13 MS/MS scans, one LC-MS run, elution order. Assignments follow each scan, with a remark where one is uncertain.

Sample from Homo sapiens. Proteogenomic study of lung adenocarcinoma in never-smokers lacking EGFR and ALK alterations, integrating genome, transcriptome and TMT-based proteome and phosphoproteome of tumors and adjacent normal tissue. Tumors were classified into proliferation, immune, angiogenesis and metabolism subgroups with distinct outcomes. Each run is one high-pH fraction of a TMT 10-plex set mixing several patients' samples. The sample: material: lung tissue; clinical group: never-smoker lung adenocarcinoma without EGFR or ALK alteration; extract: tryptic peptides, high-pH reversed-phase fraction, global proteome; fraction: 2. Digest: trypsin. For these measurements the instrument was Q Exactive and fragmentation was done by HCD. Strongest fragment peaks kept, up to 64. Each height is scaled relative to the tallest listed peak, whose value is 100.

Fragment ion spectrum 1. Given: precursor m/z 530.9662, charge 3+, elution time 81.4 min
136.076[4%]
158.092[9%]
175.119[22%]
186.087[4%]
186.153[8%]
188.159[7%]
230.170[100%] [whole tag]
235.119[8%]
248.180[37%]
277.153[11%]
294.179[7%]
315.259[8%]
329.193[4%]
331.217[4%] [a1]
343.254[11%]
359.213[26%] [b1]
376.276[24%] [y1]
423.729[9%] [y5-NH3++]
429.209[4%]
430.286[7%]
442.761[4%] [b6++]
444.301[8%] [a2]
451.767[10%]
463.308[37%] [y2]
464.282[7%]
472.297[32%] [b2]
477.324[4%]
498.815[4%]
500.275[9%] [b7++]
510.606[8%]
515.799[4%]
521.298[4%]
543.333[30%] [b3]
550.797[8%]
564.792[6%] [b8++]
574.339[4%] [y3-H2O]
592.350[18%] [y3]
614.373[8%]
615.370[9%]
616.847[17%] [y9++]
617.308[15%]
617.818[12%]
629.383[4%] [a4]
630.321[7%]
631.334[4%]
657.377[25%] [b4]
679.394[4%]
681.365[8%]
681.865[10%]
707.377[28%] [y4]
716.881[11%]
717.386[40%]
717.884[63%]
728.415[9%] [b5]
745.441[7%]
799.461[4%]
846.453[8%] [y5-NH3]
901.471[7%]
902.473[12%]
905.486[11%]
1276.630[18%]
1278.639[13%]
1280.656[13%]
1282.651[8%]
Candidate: [+229.1629]-ELANARDESK[+229.1629] - 0.99
Cleavages seen: 9 of 9
From protein: Moesin (MSN, P26038)

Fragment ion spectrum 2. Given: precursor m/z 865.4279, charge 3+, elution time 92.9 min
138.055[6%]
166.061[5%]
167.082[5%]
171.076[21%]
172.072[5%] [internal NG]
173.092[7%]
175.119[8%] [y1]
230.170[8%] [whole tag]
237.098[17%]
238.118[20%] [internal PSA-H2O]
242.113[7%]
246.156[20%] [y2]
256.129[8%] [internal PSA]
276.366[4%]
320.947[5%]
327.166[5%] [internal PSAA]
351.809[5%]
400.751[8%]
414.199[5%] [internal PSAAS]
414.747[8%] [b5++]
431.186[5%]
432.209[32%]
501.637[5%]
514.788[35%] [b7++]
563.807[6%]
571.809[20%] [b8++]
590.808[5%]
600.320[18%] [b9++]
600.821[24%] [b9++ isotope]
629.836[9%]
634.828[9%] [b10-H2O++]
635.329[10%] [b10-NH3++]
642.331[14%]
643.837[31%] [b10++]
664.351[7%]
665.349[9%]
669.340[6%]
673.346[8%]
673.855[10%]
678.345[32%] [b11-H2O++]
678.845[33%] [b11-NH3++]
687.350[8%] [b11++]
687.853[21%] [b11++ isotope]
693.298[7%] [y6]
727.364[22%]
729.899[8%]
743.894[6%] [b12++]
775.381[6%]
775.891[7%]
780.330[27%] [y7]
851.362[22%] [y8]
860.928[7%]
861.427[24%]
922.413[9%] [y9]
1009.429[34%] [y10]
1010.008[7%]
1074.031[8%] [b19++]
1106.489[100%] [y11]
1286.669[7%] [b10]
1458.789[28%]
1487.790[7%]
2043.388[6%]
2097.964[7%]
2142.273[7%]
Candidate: [+229.1629]-RLNQSAENGSSLPSAASSC[+57.0215]AEAR selected as M+2 - 0.99
Cleavages seen: 15 of 22
From protein: ATPase family gene 2 protein homolog A (AFG2A, Q8NB90)

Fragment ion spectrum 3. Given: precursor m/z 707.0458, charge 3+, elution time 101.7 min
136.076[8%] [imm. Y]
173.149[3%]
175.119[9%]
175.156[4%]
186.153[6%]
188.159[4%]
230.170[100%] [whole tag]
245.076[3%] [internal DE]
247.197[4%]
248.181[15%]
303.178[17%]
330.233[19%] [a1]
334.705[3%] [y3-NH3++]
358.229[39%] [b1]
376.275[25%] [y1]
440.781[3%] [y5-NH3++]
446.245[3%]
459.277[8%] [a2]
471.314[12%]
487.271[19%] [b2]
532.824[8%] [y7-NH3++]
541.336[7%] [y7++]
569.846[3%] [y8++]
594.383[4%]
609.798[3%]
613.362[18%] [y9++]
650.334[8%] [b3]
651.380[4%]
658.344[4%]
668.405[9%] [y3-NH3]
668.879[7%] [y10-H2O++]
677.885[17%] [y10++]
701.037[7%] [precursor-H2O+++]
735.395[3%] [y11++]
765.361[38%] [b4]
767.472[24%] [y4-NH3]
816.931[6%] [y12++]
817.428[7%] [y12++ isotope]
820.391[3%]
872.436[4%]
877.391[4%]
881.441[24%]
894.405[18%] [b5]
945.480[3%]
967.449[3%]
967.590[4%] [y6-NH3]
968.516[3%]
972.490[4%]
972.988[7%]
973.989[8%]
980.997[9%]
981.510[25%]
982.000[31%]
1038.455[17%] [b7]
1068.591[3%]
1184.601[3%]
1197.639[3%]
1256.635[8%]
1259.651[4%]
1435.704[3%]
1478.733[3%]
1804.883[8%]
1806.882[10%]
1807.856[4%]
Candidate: [+229.1629]-QEYDESGPSIVH[+15.9949]RK[+229.1629] - 0.65; alternatively [+229.1629]-QEYDESGP[+15.9949]SIVHRK[+229.1629] - 0.05
The fragments leave the site open.

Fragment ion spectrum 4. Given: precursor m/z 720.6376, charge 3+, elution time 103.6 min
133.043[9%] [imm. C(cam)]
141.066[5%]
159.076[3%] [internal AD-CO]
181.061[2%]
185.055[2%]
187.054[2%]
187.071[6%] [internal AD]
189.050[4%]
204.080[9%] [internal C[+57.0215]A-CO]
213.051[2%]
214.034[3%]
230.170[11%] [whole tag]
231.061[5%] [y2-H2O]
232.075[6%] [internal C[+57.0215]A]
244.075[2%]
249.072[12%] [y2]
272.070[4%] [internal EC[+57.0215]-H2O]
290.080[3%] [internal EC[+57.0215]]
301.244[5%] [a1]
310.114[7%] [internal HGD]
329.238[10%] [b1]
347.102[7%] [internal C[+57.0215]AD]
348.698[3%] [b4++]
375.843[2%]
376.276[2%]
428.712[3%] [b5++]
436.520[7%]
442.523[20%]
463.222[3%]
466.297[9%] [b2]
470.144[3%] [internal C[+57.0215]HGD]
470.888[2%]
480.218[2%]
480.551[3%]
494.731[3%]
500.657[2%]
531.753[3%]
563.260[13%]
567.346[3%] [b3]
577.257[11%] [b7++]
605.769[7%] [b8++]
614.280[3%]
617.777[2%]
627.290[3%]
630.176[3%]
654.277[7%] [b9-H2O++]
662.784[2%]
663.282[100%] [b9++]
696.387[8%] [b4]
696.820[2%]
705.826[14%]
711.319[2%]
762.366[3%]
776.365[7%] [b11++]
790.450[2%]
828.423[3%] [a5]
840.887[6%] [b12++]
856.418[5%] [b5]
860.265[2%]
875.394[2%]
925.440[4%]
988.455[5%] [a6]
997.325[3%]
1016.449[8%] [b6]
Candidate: [+229.1629]-VHTEC[+57.0215]C[+57.0215]HGDLLEC[+57.0215]ADD - 0.99
Cleavages seen: 12 of 15
From protein: Albumin (ALB, P02768)

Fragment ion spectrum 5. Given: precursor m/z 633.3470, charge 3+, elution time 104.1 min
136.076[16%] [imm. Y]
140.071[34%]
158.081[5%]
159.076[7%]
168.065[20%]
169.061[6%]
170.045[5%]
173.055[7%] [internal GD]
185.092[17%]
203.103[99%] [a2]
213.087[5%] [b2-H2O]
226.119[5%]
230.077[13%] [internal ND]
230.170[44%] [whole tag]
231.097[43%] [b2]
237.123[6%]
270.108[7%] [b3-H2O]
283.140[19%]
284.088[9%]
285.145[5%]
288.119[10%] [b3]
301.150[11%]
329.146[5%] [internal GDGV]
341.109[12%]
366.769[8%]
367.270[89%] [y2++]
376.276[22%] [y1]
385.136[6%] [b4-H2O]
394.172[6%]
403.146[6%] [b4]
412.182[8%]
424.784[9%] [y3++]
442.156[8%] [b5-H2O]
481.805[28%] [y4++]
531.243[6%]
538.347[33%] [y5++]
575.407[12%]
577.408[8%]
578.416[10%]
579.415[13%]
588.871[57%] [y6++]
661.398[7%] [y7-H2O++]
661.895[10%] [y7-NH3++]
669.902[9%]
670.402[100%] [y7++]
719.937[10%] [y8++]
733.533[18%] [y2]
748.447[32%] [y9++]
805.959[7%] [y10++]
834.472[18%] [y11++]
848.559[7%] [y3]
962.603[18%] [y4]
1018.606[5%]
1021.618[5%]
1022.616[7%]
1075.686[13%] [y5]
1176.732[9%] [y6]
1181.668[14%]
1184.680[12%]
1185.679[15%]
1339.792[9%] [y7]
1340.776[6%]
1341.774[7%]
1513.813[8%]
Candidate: TEGDGVYTLNDK[+229.1629]K[+229.1629] - 0.99
Cleavages seen: 11 of 12

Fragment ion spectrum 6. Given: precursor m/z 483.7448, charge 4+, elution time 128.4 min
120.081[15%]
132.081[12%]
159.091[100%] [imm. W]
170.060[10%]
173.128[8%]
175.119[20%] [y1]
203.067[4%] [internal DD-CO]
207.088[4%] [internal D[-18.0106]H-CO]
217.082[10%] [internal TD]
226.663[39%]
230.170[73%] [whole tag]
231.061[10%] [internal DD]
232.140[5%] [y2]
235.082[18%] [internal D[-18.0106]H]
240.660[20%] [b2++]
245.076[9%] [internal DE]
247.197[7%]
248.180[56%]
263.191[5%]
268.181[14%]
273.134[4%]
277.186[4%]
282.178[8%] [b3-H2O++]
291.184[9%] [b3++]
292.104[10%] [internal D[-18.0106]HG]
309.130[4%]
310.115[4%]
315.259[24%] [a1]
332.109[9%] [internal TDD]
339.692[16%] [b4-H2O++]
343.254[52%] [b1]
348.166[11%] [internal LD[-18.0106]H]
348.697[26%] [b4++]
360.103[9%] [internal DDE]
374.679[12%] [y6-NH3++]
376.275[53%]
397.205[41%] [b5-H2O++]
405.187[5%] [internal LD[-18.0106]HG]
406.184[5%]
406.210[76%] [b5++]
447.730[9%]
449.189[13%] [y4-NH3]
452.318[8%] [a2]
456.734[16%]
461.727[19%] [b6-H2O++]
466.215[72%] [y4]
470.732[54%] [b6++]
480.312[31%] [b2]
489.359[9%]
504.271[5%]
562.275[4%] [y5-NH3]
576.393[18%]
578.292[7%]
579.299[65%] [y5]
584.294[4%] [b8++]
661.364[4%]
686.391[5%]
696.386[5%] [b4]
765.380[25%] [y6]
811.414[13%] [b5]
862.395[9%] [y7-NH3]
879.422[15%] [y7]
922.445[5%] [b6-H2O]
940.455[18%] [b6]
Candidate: [+229.1629]-LHTDDELNWLD[-18.0106]HGR - 0.90
Cleavages seen: 12 of 13
From protein: Talin-1 (TLN1, Q9Y490)

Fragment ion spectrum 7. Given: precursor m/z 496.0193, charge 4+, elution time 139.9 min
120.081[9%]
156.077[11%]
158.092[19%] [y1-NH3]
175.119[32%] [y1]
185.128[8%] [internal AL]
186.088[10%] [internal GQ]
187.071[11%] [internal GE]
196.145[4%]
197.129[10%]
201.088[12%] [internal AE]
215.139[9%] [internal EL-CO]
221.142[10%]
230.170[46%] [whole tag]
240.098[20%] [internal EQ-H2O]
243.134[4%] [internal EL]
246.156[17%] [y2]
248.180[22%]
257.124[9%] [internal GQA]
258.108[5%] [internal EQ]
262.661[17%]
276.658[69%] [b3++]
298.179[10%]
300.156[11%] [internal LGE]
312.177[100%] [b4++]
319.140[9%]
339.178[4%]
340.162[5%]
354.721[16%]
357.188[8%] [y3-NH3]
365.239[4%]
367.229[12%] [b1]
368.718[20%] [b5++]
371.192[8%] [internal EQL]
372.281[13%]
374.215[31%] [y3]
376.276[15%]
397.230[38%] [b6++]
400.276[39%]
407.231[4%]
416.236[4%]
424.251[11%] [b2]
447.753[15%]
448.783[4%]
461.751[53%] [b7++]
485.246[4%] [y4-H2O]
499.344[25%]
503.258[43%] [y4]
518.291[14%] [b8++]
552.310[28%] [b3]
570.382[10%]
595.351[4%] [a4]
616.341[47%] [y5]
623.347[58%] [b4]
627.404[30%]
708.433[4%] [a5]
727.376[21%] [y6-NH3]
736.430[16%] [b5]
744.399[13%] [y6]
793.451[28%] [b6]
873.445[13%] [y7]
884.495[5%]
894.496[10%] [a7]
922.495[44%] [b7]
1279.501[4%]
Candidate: [+229.1629]-HGQALGELAEQLEQAR selected as M+2 - 0.99
Cleavages seen: 15 of 15
From protein: Myosin-14 (MYH14, Q7Z406)

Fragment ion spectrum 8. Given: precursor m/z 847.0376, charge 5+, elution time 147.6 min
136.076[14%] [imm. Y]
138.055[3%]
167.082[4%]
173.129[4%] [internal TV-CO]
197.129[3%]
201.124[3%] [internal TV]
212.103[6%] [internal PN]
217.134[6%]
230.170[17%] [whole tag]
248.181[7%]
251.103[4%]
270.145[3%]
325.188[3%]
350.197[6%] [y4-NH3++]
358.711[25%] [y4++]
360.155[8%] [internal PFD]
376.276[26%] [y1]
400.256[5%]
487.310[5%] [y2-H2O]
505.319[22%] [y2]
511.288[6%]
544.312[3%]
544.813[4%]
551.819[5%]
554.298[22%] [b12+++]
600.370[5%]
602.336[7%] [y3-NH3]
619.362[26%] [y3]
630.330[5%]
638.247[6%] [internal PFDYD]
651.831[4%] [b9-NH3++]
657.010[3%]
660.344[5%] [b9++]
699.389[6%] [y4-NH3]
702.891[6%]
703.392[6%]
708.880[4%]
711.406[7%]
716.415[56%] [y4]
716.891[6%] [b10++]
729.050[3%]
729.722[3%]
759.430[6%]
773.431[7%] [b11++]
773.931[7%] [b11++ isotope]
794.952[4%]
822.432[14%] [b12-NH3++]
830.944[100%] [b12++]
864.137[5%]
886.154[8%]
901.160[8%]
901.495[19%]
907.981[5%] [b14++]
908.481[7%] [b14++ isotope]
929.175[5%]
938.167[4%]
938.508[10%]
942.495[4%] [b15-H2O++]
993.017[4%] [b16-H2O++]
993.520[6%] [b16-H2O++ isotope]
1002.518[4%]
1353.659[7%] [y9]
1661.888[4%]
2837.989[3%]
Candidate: [+229.1629]-RYC[+57.0215]VRPNSGIIDPGSTVTVSVM[+15.9949]LQPFDYDPNEK[+229.1629] selected as M+2 - 0.75; alternatively [+229.1629]-RYC[+57.0215]VRPNSGIIDP[+15.9949]GSTVTVSVMLQPFDYDPNEK[+229.1629] selected as M+2 - 0.10
The fragments leave the site open.
From protein: Vesicle-associated membrane protein-associated protein A (VAPA, Q9P0L0)

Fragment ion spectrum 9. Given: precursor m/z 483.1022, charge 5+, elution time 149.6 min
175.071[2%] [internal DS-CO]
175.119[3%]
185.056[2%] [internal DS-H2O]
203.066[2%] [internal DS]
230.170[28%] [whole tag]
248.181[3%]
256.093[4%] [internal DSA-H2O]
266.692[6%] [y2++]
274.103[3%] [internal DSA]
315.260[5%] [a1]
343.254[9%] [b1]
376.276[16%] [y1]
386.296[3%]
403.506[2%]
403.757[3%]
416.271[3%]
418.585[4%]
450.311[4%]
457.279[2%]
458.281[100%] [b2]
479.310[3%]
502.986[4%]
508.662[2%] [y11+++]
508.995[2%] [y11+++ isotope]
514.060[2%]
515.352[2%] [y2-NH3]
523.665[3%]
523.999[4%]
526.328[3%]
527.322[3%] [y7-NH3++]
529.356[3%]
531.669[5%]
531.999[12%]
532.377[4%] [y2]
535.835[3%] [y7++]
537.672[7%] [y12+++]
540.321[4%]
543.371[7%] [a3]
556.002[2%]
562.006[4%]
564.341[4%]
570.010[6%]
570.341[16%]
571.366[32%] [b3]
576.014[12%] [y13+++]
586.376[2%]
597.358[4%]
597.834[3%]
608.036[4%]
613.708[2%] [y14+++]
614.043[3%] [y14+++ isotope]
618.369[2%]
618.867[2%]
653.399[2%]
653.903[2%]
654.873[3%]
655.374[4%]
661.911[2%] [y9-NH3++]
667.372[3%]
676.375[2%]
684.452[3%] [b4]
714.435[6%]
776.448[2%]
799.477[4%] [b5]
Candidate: [+229.1629]-IDILDSALLRPGRIDRK[+229.1629] selected as M+2 - 0.99
Cleavages seen: 9 of 16
From protein: 26S proteasome regulatory subunit 8 (PSMC5, P62195)

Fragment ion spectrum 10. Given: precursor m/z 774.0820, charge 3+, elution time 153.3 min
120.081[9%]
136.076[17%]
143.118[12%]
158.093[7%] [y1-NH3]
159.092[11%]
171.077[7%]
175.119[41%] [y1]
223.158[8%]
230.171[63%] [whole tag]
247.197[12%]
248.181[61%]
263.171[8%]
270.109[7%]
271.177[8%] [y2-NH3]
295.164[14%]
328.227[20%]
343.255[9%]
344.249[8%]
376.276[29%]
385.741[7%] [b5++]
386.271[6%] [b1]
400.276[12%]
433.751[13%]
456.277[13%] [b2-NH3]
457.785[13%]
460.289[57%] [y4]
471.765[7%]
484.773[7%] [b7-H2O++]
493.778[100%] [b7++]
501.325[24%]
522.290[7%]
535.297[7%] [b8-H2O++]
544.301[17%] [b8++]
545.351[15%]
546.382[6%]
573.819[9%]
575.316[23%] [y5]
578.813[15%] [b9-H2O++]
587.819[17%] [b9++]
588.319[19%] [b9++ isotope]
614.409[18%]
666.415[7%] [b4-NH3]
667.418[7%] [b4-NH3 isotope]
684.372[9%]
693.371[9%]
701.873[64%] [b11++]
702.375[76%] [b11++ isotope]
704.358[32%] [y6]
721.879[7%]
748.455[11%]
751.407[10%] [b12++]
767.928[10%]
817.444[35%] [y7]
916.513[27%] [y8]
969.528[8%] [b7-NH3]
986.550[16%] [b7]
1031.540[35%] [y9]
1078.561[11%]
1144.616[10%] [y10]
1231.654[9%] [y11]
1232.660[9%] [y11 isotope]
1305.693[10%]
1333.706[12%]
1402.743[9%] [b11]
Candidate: [+229.1629]-RSPISTDTSLDVLEDATLR selected as M+2 - 0.90
Cleavages seen: 12 of 18
From protein: Sodium channel protein type 7 subunit alpha (SCN7A, Q01118)

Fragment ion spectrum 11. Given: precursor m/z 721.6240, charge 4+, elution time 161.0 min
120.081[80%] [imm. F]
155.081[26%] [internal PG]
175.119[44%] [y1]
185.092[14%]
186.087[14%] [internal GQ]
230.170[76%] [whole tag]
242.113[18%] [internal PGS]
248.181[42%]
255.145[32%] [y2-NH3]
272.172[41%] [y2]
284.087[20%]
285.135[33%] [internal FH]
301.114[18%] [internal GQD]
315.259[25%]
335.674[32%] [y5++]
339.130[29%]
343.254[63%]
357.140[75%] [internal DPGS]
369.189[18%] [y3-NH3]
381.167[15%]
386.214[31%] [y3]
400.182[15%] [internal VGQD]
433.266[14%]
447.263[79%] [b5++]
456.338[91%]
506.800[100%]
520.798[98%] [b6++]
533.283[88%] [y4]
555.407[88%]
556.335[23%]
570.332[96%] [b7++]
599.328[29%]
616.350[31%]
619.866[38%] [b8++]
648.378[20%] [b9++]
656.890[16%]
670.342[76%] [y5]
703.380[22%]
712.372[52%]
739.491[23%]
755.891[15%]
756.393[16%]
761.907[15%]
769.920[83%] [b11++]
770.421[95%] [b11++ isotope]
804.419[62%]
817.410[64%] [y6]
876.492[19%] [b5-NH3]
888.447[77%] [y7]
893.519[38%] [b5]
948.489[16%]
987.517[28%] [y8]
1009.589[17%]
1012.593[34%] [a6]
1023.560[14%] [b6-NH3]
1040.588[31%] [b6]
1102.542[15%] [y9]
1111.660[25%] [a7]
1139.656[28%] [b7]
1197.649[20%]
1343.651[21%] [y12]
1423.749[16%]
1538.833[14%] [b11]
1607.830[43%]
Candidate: [+229.1629]-RFFVNFVVGQDPGSDVAFHFNPR selected as M+2 - 0.99
Cleavages seen: 15 of 22
From protein: Galectin-4 (LGALS4, P56470)

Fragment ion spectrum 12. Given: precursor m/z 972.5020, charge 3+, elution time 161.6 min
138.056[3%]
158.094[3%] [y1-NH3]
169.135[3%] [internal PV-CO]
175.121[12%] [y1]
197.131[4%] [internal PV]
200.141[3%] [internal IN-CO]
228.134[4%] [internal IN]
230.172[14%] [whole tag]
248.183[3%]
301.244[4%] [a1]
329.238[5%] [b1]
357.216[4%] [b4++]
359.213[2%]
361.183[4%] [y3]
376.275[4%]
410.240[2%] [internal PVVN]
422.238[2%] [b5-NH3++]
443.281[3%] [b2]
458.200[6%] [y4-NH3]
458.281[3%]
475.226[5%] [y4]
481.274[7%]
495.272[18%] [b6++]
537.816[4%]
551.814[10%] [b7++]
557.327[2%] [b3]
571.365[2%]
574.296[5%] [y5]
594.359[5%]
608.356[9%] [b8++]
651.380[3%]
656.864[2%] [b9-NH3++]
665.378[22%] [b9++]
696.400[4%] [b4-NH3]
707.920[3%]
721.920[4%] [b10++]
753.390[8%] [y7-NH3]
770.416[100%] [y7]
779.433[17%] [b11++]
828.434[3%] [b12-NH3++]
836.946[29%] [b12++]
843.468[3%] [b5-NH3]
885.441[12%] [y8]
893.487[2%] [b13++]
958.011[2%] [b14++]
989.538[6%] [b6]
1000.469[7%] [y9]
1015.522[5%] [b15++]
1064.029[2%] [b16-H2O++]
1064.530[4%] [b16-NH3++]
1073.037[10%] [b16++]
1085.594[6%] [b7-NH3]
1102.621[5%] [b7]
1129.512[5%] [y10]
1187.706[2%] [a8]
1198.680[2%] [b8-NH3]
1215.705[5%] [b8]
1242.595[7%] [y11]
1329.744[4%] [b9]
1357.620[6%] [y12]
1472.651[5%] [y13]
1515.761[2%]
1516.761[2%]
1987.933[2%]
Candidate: [+229.1629]-VNNRFELINIDDLEDDPVVNGER selected as M+1 - 0.99
Cleavages seen: 19 of 22
From protein: Ribosome quality control complex subunit TCF25 (TCF25, Q9BQ70)

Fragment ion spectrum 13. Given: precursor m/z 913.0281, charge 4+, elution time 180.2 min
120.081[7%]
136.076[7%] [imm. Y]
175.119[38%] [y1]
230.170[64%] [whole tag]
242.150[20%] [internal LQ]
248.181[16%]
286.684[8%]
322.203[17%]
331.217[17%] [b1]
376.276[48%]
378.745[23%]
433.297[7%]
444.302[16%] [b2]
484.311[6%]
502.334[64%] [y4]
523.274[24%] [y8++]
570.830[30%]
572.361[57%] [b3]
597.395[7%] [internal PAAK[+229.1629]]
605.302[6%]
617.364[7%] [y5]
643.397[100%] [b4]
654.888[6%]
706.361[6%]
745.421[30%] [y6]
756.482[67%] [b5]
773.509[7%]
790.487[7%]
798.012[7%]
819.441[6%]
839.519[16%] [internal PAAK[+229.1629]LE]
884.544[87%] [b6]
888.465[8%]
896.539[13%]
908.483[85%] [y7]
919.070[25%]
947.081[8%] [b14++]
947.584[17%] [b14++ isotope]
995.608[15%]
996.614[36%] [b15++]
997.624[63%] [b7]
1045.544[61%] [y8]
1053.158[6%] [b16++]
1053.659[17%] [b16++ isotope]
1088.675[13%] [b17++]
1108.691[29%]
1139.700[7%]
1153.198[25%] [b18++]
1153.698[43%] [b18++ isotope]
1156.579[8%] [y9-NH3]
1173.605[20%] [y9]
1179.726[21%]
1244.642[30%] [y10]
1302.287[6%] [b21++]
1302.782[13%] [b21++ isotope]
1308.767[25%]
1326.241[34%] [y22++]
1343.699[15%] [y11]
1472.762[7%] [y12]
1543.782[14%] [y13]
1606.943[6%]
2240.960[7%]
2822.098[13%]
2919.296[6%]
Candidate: [+229.1629]-TLQALQIPAAK[+229.1629]LEGVLAEVAQHYQDTLIR selected as M+1 - 0.99
Cleavages seen: 20 of 28
From protein: Ras GTPase-activating-like protein IQGAP1 (IQGAP1, P46940)